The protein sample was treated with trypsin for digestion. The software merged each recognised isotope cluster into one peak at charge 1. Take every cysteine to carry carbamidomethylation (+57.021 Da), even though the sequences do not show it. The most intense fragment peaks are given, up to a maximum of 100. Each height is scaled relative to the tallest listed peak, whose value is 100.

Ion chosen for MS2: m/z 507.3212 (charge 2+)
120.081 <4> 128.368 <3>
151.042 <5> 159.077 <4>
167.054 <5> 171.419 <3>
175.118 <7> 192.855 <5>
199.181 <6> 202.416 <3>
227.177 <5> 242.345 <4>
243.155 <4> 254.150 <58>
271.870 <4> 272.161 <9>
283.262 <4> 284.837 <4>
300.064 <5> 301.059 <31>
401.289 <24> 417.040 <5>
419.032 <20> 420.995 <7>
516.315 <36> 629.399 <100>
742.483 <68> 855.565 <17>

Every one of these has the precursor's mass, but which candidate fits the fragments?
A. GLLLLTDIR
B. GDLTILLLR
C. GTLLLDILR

C, i.e. GTLLLDILR.

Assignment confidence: almost certain, 99%
Peaks accounted for:
b2 159.077
y1 175.118
int(LL-CO) 199.181
int(LL) 227.177
b3-H2O 254.150
b3 272.161
y3 401.289
y4 516.315
y5 629.399
y6 742.483
y7 855.565